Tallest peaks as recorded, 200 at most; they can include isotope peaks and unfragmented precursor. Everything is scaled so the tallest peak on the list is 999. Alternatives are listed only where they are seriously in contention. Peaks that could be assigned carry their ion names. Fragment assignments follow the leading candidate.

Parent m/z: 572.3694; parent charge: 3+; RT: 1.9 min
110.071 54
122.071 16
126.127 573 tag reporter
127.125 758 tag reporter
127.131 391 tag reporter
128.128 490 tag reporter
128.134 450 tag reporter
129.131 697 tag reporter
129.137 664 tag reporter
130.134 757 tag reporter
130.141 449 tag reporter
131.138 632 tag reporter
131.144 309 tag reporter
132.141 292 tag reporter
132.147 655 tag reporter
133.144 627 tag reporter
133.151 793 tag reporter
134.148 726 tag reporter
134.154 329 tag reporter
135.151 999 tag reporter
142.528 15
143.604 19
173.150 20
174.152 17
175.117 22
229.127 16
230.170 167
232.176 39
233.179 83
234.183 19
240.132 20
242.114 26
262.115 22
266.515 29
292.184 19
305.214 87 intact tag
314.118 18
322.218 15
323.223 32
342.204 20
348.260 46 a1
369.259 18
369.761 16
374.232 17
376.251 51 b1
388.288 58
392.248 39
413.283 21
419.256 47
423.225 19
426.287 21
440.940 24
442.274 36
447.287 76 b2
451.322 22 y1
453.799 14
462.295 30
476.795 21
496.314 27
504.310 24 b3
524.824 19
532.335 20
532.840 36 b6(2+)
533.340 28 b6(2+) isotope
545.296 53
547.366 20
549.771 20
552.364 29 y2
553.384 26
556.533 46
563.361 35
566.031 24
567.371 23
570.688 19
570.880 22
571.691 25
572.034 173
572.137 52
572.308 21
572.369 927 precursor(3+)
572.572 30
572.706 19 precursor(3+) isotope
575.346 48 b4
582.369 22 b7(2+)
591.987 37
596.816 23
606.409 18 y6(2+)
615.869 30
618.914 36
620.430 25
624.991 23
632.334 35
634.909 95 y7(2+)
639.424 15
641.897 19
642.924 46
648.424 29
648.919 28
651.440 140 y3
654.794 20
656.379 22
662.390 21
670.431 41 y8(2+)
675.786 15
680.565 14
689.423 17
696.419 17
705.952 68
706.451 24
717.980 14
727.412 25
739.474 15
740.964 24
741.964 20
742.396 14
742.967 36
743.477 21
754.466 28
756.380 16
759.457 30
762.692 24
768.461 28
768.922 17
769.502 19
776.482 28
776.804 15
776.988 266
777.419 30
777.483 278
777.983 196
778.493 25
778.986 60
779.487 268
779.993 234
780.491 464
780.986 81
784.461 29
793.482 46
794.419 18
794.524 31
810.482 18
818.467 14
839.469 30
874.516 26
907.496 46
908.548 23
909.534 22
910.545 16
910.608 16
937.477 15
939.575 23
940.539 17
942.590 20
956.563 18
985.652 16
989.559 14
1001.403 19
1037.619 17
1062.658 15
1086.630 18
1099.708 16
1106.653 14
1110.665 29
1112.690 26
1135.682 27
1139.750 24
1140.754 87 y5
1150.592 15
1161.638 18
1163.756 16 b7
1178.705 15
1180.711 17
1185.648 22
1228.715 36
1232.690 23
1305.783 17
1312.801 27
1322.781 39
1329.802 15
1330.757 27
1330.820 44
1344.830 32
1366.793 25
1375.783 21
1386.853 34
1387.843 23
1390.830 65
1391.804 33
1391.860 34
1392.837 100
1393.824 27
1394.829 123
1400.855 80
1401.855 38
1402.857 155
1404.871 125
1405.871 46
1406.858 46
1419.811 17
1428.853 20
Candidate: (tmtpro)-AAGAGK(tmtpro)VTK(tmtpro)
How sure: probable, 90%
Modified residues: a TMTpro tag on the N-terminus, a TMTpro tag on K6 and a TMTpro tag on K9 | Formula: C58[13C]21H138N14[15N]6O20 | Calculated monoisotopic mass: 1714.0923 Da | Error: -3.4 ppm | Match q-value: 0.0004 | Precursor neutral mass: 1714.086 Da | Order taken from the database: G5-K6

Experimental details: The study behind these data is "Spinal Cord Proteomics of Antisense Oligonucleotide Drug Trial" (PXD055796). The origin of the sample is Homo sapiens. Urea lysis, LysC/trypsin digestion, HLB desalting, TMT labelling with a pooled internal standard per batch, high-pH reversed-phase offline fractionation, nano C18 180-min gradient, data-dependent HCD MS/MS on Orbitrap Astral. The sample: run type: fraction series; material: spinal cord tissue; extract: high-pH reversed-phase peptide fraction; fraction: 28. The peptides come from proteins digested with trypsin. The instrument in this experiment was Orbitrap Astral; ions were fragmented by HCD.